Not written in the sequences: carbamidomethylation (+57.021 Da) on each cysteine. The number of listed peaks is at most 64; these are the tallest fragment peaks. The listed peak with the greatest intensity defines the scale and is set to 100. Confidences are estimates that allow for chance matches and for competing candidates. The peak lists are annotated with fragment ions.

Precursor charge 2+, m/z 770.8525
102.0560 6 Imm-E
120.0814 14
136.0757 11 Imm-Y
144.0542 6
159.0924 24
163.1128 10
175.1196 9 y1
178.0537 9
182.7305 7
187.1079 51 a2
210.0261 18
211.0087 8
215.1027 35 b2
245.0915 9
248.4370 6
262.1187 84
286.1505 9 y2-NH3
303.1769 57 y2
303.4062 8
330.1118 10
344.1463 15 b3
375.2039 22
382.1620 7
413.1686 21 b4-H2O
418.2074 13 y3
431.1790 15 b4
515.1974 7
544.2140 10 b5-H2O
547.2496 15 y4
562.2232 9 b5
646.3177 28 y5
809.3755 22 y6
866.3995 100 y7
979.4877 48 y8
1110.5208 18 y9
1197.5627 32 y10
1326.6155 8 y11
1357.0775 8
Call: DVESMLGYVEDQR (very high, 99%)
Modifications: none; Formula: C64H101N17O25S; Calculated monoisotopic mass: 1539.6875 Da; Explained intensity: 67%; Order not shown by the fragments: D1-V2

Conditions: The sample was digested using trypsin. Spectra were recorded on Q Exactive using HCD fragmentation.